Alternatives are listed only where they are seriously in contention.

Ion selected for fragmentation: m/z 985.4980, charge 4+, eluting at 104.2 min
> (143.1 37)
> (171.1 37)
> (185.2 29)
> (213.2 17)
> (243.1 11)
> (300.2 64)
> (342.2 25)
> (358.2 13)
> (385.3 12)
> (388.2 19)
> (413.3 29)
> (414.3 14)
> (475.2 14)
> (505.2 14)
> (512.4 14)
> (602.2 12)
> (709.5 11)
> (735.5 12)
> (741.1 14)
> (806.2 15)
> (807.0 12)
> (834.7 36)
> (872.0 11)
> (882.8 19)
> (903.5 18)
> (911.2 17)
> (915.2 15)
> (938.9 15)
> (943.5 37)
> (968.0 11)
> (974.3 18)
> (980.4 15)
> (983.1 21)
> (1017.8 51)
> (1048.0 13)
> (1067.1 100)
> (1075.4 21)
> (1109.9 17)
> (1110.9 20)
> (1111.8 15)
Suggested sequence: AVEIVTEFMEDDKIVAAIC(+57.02)HGPWLLAEADVIDGRR
ID confidence: 90%
Modified residues: carbamidomethylation on C19
Precursor error: -2.0 ppm
Intensity explained: 45%
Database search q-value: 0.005
Neutral mass: 3937.963 Da
Residues whose order the peaks leave open: A1-V2, T6-F8, M9-V15, A17-I18, C19-H20, P22-D29, V30-D32, G33-R35
Interpreted peaks:
> (143.1 37) a2
> (171.1 37) b2
> (185.2 29) ?
> (213.2 17) ?
> (243.1 11) ?
> (300.2 64) b3
> (342.2 25) ?
> (358.2 13) y6^2
> (385.3 12) a4
> (388.2 19) y3
> (413.3 29) b4
> (414.3 14) ?
> (475.2 14) ?
> (505.2 14) ?
> (512.4 14) b5
> (602.2 12) ?
> (709.5 11) ?
> (735.5 12) ?
> (741.1 14) y20^3
> (806.2 15) y14^2
> (807.0 12) ?
> (834.7 36) y15^2
> (872.0 11) ?
> (882.8 19) ?
> (903.5 18) ?
> (911.2 17) ?
> (915.2 15) ?
> (938.9 15) ?
> (943.5 37) ?
> (968.0 11) ?
> (974.3 18) ?
> (980.4 15) ?
> (983.1 21) y17^2
> (1017.8 51) y27^3
> (1048.0 13) ?
> (1067.1 100) ?
> (1075.4 21) y19^2
> (1109.9 17) ?
> (1110.9 20) y20^2
> (1111.8 15) ?

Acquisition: Species in the dataset: Rhizobium sp. Leaf68 and Sphingomonas sp. Leaf257. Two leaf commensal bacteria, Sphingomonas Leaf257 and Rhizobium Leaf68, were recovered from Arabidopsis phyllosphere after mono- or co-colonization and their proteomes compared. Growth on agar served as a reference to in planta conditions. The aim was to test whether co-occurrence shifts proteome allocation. Protein cleavage by trypsin. Mass spectrometer: Orbitrap Fusion. Fragmentation method: HCD. Expect fragment mass errors of up to 0.5 m/z.